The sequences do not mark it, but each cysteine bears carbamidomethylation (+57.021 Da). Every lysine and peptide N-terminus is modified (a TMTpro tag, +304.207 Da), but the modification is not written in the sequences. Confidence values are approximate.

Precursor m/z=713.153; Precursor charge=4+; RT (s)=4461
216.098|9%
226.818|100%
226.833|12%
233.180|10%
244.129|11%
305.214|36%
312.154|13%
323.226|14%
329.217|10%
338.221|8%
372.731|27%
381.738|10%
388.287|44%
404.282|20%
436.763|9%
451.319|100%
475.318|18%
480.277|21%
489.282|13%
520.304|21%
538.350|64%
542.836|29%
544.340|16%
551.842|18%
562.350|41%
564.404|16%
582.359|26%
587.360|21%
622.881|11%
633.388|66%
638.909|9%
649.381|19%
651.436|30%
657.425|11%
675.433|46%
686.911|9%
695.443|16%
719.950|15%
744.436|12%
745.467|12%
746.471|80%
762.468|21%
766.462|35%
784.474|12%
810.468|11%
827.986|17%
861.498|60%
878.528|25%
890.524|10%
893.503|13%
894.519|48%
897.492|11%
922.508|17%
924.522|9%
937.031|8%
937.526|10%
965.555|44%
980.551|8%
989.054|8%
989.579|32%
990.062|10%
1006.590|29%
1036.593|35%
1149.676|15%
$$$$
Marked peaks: [(451.319, "y1 +K"), (582.359, "y2 +M"), (695.443, "y3 +L"), (810.468, "y4 +D"), (1006.590, "y6 +PV"), (719.950, "y7++ +K"), (784.474, "y8++ +E"), (827.986, "y9++ +S"), (893.503, "y10++ +M"), (937.031, "y11++ +S"), (404.282, "b1 +V"), (475.318, "b2 +A"), (562.350, "b3 +S"), (675.433, "b4 +L"), (762.468, "b5 +S"), (890.524, "b6 +Q"), (922.508, "b12++"), (544.340, "b3-H2O"), (657.425, "b4-H2O"), (312.154, "int. PVD"), (649.381, "int. SEK"), (305.214, "cleaved tag"), (937.526, "y11++ iso1")]
Interpretation: VASLSQSSMSEKPVDLMK (0.99)
PTMs: only the fixed ones
Chemical formula: C105[13C]21H216N24[15N]6O38S2
Explained intensity: 34%
Bonds covered: 16 of 17
From protein: Large Ala/Glu-rich protein (Bd1169, Q6MNR9)
Location: 588-605
Observed mass: 2848.583 Da

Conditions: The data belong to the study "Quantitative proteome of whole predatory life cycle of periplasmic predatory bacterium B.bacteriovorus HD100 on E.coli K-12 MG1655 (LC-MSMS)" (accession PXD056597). Taxonomy: Bdellovibrio bacteriovorus HD100. Conditions of this sample: strain: HD100 and K-12 MG1655; material: cell pellet; genotype: wild type; medium: Ca/HEPES buffer. The digestion used trypsin. MS used: Orbitrap Fusion Lumos.